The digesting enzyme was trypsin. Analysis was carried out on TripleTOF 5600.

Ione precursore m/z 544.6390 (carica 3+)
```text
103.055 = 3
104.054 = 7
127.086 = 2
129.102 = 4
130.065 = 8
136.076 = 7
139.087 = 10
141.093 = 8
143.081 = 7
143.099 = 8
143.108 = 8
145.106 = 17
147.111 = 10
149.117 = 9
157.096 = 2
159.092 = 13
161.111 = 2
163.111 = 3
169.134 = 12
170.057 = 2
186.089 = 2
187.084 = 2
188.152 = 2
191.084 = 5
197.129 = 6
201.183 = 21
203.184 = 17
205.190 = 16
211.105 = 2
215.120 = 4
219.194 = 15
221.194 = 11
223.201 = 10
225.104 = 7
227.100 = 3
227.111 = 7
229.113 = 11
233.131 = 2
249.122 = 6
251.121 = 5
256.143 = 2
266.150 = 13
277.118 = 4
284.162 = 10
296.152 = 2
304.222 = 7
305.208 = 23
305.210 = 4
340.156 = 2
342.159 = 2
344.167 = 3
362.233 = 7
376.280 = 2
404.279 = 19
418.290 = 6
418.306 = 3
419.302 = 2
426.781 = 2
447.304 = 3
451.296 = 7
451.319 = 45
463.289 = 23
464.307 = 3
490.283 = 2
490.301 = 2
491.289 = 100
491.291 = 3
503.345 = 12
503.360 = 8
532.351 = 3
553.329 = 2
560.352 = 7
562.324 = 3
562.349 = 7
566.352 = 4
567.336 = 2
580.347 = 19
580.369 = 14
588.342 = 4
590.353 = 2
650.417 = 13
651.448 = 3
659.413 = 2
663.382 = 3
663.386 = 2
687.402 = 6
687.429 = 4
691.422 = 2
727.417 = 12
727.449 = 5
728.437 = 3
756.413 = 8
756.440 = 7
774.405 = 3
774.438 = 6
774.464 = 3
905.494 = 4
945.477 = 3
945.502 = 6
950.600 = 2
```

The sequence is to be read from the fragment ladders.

The precursor appears at m/z 544.6390 with charge 3+; its neutral mass is 1630.895 Da.

y fragments, read from the C-terminus, starting with one water and one proton (19.018):
y1 451.319: +432.301 = K(+304.21)
y2 580.369: +129.050 = E
y? 945.502: +365.133 = an open gap
The whole peptide (MH+) lies 686.40 above the last y ion, matching an open gap

b ions read from the N-terminal end; the starting point is a proton (1.007):
b1 491.291: +490.284 = W with the terminal +304.21
b2 588.342: +97.051 = P
b3 687.402: +99.060 = V
b4 774.438: +87.036 = S
b5 905.494: +131.056 = M
Final b -> MH+ less water: 708.40 = an open gap

Joining the ladders at b 905.494 and y 580.369: 147.05 = F

Matched to [iTRAQ8plex]-WPVSMFEK[iTRAQ8plex], 1630.900 Da calc.

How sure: 99%
Peak annotations: 104.05 = imm M, 159.09 = imm W, 266.15 = internal PVS-H2O, 284.16 = internal PVS, 305.21 = cleaved tag, 451.32 = y1, 463.29 = a1, 491.29 = b1, 560.35 = a2, 562.35 = y2-H2O, 580.37 = y2, 588.34 = b2, 659.41 = a3, 687.40 = b3, 727.42 = y3, 756.44 = b4-H2O, 774.44 = b4, 905.49 = b5, 945.50 = y5